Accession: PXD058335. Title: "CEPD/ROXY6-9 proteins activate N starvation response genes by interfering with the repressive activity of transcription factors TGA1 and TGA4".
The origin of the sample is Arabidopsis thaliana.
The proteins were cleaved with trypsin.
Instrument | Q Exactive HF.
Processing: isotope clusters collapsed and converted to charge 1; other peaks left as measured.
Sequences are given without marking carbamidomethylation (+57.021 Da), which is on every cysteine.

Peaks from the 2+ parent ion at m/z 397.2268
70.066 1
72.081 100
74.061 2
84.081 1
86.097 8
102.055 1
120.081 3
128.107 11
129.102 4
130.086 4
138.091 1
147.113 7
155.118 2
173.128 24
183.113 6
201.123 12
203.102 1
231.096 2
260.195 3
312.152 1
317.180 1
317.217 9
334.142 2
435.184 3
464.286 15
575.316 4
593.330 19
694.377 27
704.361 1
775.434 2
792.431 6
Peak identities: imm V = 72.081, imm T = 74.061, imm K-NH3 = 84.081, imm L/I = 86.097, imm E = 102.055, imm F = 120.081, y1-H2O = 129.102, y1-NH3 = 130.086, y1 = 147.113, a2 = 173.128, b2-H2O = 183.113, b2 = 201.123, int. TE-CO = 203.102, int. TE = 231.096, y2 = 260.195, b3-H2O = 312.152, y3 = 317.217, int. EFG = 334.142, y4 = 464.286, y5-H2O = 575.316, y5 = 593.330, y6 = 694.377
Ranked matches:
1) VTEFGLK	0.99
Chemical formula: C37H60N8O11
Monoisotopic mass: 792.4382 Da
Mass error: +1.1 ppm
Share of listed intensity explained: 90%
Bond coverage: 6 of 6
Source protein: Cytosolic isocitrate dehydrogenase [NADP] (CICDH, Q9SRZ6)
Protein positions: 85-91
Organism: Arabidopsis thaliana
Order taken from the database: none